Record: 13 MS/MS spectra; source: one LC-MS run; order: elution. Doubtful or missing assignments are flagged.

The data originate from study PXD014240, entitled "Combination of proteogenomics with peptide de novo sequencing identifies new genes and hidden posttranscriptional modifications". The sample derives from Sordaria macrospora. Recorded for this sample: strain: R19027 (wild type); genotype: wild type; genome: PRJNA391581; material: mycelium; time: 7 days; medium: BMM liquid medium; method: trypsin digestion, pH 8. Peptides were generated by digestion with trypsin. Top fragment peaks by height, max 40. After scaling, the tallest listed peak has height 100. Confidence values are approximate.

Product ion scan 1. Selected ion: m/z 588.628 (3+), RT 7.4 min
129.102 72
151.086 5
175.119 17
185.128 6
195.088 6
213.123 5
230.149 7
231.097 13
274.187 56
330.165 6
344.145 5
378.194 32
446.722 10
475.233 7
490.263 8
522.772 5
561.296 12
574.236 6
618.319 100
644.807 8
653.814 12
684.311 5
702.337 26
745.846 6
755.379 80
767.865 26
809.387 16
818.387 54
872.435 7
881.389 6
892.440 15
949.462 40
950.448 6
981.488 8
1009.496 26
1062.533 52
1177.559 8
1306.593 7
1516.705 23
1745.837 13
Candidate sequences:
  KTM[Oxidation]LHLAC[Glutathione]SLGLR | 30%
Interpreted peaks: 175.119 = y1, 213.123 = b2-NH3, 230.149 = b2, 490.263 = b4, 767.865 = y11(2+), 809.387 = y12-H2O(2+), 818.387 = y12(2+), 1516.705 = y11-H2O

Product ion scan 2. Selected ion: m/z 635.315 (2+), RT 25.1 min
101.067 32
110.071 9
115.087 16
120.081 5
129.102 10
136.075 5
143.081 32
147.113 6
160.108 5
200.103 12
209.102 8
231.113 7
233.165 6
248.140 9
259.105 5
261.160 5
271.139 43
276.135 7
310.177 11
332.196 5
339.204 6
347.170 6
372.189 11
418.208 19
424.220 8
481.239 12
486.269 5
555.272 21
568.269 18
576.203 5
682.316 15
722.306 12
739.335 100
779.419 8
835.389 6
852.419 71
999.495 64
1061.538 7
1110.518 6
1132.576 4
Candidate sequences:
  AAQFLGNSGNYK | 99%
Formula: C56H84N16O18
Share of listed intensity explained: 84%
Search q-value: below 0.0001
Source protein: Dipeptidyl peptidase 3 (SMACR_04358, A0A8S9A2N1)
Residues: 162-173
Interpreted peaks: 115.087 = a2, 120.081 = imm. F, 129.102 = y1-H2O, 136.075 = imm. Y, 143.081 = b2, 147.113 = y1, 200.103 = int(AQ), 233.165 = int(FL-CO), 248.140 = int(QF-CO), 259.105 = int(GNS), 261.160 = int(FL), 271.139 = b3, 276.135 = int(QF), 310.177 = y2, 347.170 = int(AQF), 372.189 = int(LGNS), 418.208 = b4, 424.220 = y3, 481.239 = y4, 555.272 = y10-H2O(2+), 568.269 = y5, 682.316 = y6, 722.306 = y7-NH3, 739.335 = y7, 835.389 = y8-NH3, 852.419 = y8, 999.495 = y9, 1110.518 = y10-NH3

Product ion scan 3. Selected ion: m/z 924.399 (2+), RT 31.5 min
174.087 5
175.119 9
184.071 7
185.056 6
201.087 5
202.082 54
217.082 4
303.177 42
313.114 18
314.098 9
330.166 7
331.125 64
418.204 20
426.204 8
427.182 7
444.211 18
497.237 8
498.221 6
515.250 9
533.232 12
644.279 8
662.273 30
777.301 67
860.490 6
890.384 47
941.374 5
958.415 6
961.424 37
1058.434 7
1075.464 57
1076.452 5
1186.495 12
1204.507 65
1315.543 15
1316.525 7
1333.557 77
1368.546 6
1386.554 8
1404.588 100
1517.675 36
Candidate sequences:
  NSELAEENAIDEDDGAR | 99%
Formula: C72H114N22O35
Share of listed intensity explained: 94%
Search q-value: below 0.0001
Source protein: Uncharacterized protein (SMACR_05947, A0A8S8ZUK8)
Residues: 88-104
Interpreted peaks: 174.087 = a2, 175.119 = y1, 184.071 = b2-H2O, 185.056 = b2-NH3, 201.087 = int(AE), 202.082 = b2, 217.082 = int(SE), 303.177 = y3, 313.114 = b3-H2O, 314.098 = b3-NH3, 330.166 = int(SEL), 331.125 = b3, 418.204 = y4, 426.204 = b4-H2O, 427.182 = b4-NH3, 444.211 = b4, 497.237 = b5-H2O, 498.221 = b5-NH3, 515.250 = b5, 533.232 = y5, 662.273 = y6, 777.301 = y7, 890.384 = y8, 958.415 = b9, 961.424 = y9, 1058.434 = y10-NH3, 1075.464 = y10, 1186.495 = y11-H2O, 1204.507 = y11, 1316.525 = y12-NH3, 1333.557 = y12, 1404.588 = y13, 1517.675 = y14

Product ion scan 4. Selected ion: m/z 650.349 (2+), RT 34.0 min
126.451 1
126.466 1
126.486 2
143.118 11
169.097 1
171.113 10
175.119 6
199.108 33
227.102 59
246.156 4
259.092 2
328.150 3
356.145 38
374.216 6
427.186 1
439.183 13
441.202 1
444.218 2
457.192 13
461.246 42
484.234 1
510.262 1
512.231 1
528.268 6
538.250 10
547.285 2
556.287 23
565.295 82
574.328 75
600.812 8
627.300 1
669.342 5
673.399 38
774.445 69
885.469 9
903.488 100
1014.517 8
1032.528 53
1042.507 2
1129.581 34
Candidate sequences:
  VAPEETVLSQAR | 99%
Formula: C55H94N16O20
Share of listed intensity explained: 94%
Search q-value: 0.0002
Source protein: Amidase domain-containing protein (SMACR_07005, A0A8S8ZT19)
Residues: 130-141
Interpreted peaks: 143.118 = a2, 169.097 = int(AP), 171.113 = b2, 175.119 = y1, 199.108 = int(PE-CO), 227.102 = int(PE), 246.156 = y2, 259.092 = int(EE), 356.145 = int(PEE), 374.216 = y3, 444.218 = y4-NH3, 457.192 = int(PEET), 461.246 = y4, 556.287 = y10-H2O(2+), 565.295 = y10(2+), 574.328 = y5, 600.812 = y11(2+), 627.300 = b6, 669.342 = int(PEETVL), 673.399 = y6, 774.445 = y7, 885.469 = y8-H2O, 903.488 = y8, 1014.517 = y9-H2O, 1032.528 = y9, 1129.581 = y10

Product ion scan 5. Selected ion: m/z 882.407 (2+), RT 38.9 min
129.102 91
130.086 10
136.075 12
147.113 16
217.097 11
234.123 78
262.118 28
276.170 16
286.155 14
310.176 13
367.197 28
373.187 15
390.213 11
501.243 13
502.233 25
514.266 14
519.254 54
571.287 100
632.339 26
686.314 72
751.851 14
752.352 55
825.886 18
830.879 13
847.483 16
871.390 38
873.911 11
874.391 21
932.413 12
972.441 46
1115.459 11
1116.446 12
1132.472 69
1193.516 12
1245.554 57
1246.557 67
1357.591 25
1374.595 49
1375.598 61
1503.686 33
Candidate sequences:
  NFKELC[Carbamidomethyl]TGQN[Deamidated]GFGYK | 99%
Formula: C78H114N20O25S
Share of listed intensity explained: 80%
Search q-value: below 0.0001
Source protein: Peptidyl-prolyl cis-trans isomerase (SMACR_01404, A0A8S8ZUD7)
Residues: 90-104
Interpreted peaks: 129.102 = y1-H2O, 130.086 = y1-NH3, 136.075 = imm. Y, 147.113 = y1, 234.123 = a2, 262.118 = b2, 276.170 = int(FK), 310.176 = y2, 367.197 = y3, 373.187 = b3-NH3, 390.213 = b3, 501.243 = b4-H2O, 502.233 = b4-NH3, 514.266 = y4, 519.254 = b4, 571.287 = y5, 632.339 = b5, 686.314 = y6, 751.851 = y13(2+), 871.390 = y8, 972.441 = y9, 1132.472 = y10, 1193.516 = b10, 1245.554 = y11, 1246.557 = y11 13C, 1374.595 = y12, 1375.598 = y12 13C

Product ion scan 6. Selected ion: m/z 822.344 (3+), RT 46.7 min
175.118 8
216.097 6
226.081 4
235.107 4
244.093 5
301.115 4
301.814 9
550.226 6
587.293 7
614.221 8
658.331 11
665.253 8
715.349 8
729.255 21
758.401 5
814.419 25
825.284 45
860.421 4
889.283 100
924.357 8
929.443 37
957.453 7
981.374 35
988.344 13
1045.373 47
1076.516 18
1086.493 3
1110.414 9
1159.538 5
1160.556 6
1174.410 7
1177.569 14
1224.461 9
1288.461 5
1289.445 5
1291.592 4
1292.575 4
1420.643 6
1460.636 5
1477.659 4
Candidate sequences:
  KGNTWAGVDFTNEGVC[Carbamidomethyl]DM[Dioxidation]M[Oxidation]ER | 85%
Formula: C100H153N29O38S3
Share of listed intensity explained: 91%
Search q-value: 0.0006
Source protein: T-complex protein 1 subunit eta (SMACR_06061, A0A8S8ZLD2)
Residues: 473-493
Interpreted peaks: 175.118 = y1, 216.097 = int(NT), 226.081 = int(NE-H2O), 244.093 = int(NE), 301.115 = int(NEG), 550.226 = y4-CH4SO, 587.293 = b5, 614.221 = y4, 658.331 = b6, 665.253 = y5-CH4SO, 715.349 = b7, 729.255 = y5, 814.419 = b8, 825.284 = y6-CH4SO, 889.283 = y6, 924.357 = y7-CH4SO, 929.443 = b9, 981.374 = y8-CH4SO, 988.344 = y7, 1045.373 = y8, 1076.516 = b10, 1110.414 = y9-CH4SO, 1159.538 = b11-H2O, 1174.410 = y9, 1177.569 = b11, 1224.461 = y10-CH4SO, 1288.461 = y10, 1291.592 = b12, 1420.643 = b13, 1460.636 = b14-NH3, 1477.659 = b14

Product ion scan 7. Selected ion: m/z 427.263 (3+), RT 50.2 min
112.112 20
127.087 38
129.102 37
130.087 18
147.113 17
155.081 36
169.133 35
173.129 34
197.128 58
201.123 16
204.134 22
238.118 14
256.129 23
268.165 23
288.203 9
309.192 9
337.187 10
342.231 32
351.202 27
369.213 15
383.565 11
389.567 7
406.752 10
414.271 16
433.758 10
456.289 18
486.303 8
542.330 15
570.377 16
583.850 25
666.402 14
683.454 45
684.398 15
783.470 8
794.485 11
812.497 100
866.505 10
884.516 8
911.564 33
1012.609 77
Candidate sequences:
  [Delta:H(2)C(2)]-LGATVELRPLGK | 70%
Interpreted peaks: 112.112 = a1, 129.102 = y1-H2O, 130.087 = y1-NH3, 147.113 = y1, 169.133 = a2, 173.129 = int(TV-CO), 197.128 = b2, 201.123 = int(TV), 204.134 = y2, 268.165 = b3, 342.231 = y6(2+), 351.202 = b4-H2O, 369.213 = b4, 406.752 = y7(2+), 414.271 = y4, 433.758 = b8(2+), 456.289 = y8(2+), 542.330 = y10(2+), 570.377 = y5, 683.454 = y6, 794.485 = y7-H2O, 812.497 = y7, 866.505 = b8, 911.564 = y8, 1012.609 = y9

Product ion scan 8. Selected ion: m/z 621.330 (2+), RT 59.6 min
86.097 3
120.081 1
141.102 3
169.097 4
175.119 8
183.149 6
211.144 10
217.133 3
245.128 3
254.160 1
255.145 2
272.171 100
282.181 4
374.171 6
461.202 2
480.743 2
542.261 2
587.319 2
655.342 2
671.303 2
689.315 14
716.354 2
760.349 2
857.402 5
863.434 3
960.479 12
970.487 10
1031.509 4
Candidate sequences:
  LPAPFESIDPR | 99%
Formula: C57H88N14O17
Share of listed intensity explained: 96%
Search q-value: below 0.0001
Source protein: FAD dependent oxidoreductase domain-containing protein (SMACR_02862, A0A8S8ZS38)
Residues: 39-49
Interpreted peaks: 86.097 = imm. L/I, 120.081 = imm. F, 141.102 = int(PA-CO), 169.097 = int(PA), 175.119 = y1, 183.149 = a2, 211.144 = b2, 217.133 = int(PF-CO), 245.128 = int(PF), 254.160 = y2-H2O, 255.145 = y2-NH3, 272.171 = y2, 282.181 = b3, 374.171 = int(PFE), 461.202 = int(PFES), 480.743 = y8(2+), 542.261 = int(PAPFE), 587.319 = y5, 655.342 = b6, 689.315 = int(PFESID), 716.354 = y6, 863.434 = y7, 960.479 = y8, 970.487 = b9, 1031.509 = y9

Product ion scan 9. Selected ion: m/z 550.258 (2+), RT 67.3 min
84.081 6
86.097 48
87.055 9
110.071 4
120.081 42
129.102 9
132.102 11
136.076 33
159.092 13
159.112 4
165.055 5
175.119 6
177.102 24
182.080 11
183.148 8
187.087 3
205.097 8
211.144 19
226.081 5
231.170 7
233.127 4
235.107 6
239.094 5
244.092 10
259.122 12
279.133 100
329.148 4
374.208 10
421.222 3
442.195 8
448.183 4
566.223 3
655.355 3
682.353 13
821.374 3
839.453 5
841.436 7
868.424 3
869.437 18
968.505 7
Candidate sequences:
  GFNEPLYPY | 99%
Formula: C54H70N10O15
Share of listed intensity explained: 68%
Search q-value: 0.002
Source protein: Xaa-Pro aminopeptidase (SMACR_02260, A0A8S8ZKV1)
Residues: 99-107
Interpreted peaks: 86.097 = imm. L/I, 87.055 = imm. N, 120.081 = imm. F, 136.076 = imm. Y, 177.102 = a2, 182.080 = y1, 183.148 = int(PL-CO), 187.087 = b2-H2O, 205.097 = b2, 211.144 = int(PL), 226.081 = int(NE-H2O), 244.092 = int(NE), 279.133 = y2, 374.208 = int(PLY), 442.195 = y3, 448.183 = b4, 821.374 = b7

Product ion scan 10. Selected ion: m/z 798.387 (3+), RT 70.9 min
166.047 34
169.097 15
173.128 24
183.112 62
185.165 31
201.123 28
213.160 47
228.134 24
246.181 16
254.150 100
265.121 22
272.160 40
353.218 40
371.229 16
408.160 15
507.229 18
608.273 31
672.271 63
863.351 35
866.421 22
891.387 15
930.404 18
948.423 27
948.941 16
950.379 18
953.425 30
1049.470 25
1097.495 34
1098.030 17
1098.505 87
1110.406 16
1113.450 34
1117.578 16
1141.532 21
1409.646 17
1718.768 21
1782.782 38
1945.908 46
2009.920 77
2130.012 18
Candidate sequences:
  ISAINLDEEYEHLM[Oxidation]SQ[Deamidated]AWVK | 50%
  ISAINLDEEYEHLM[Oxidation]SQAWVK picked at isotope +1 | 20%
  ISAINLDEEYEHLMSQ[Deamidated]AW[Oxidation]VK | 5%
Interpreted peaks (top candidate): 173.128 = a2, 183.112 = b2-H2O, 201.123 = b2, 246.181 = y2, 254.150 = b3-H2O, 272.160 = b3, 891.387 = y14(2+)

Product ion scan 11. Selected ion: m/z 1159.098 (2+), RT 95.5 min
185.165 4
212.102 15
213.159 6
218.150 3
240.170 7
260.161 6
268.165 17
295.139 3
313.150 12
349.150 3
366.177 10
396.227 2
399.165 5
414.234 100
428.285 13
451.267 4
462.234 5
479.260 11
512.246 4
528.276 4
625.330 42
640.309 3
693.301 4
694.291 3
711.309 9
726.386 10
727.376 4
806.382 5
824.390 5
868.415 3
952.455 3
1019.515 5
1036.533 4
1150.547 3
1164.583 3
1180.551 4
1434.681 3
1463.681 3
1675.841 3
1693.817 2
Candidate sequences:
  VLPNTPWDIQLDQATPNPGIQ | 90%
Formula: C104H161N27O33
Share of listed intensity explained: 77%
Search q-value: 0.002
Source protein: glucokinase (SMACR_01265, A0A8S8ZXR2)
Residues: 479-499
Interpreted peaks: 185.165 = a2, 212.102 = int(PN), 213.159 = b2, 260.161 = y2, 268.165 = int(PGI), 295.139 = int(PNT-H2O), 313.150 = int(PNT), 366.177 = int(PNPG), 399.165 = int(PWD), 414.234 = y4, 479.260 = int(PNPGI), 512.246 = int(PWDI), 528.276 = y5, 625.330 = y6, 640.309 = int(PWDIQ), 711.309 = int(PNTPWD), 726.386 = y7, 1019.515 = b9-NH3, 1036.533 = b9, 1675.841 = b15-NH3

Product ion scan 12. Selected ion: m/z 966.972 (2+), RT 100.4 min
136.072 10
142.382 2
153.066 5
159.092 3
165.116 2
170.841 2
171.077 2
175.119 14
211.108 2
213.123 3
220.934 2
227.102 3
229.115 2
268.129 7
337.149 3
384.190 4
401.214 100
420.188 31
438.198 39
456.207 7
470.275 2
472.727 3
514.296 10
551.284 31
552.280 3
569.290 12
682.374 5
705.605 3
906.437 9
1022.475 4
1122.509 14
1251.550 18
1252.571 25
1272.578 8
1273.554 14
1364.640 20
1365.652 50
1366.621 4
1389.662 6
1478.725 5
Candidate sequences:
  LN[Ammonia-loss]GSTILETDNMFIPER | 70%
Interpreted peaks: 175.119 = y1, 211.108 = b2, 227.102 = int(PE), 268.129 = b3, 337.149 = b4-H2O, 384.190 = y3-NH3, 401.214 = y3, 438.198 = b5-H2O, 456.207 = b5, 514.296 = y4, 551.284 = b6-H2O, 569.290 = b6, 682.374 = b7, 906.437 = y7, 1122.509 = y9, 1251.550 = y10, 1272.578 = b12, 1364.640 = y11

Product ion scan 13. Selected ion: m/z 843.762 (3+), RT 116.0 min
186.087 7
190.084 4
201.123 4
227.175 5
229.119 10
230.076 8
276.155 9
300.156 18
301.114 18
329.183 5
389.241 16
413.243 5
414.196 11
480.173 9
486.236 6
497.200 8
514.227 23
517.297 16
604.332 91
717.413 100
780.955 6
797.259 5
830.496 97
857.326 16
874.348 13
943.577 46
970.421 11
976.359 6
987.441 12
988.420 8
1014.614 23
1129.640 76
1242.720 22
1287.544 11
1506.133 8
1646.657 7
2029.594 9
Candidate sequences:
  NN[Deamidated]QGVSDSALDGQLDALILSQLEK | 60%
  N[Deamidated]NQGVSDSALDGQLDALILSQLEK | 35%
The site of the modification is ambiguous.
Source protein: Cytoskeleton assembly control protein SLA2 (SMACR_05400, A0A8S8ZMF4)
Residues: 619-642
Interpreted peaks (top candidate): 186.087 = int(QG), 201.123 = int(LS), 227.175 = int(LI), 229.119 = int(LD), 230.076 = b2, 276.155 = y2, 300.156 = int(ALD), 301.114 = int(N[Deamidated]QG), 329.183 = int(LSQ), 389.241 = y3, 414.196 = int(LDGQ), 497.200 = b5-NH3, 514.227 = b5, 517.297 = y4, 604.332 = y5, 717.413 = y6, 830.496 = y7, 857.326 = b9-NH3, 874.348 = b9, 943.577 = y8, 970.421 = b10-NH3, 987.441 = b10, 1014.614 = y9, 1129.640 = y10, 1242.720 = y11, 1287.544 = b13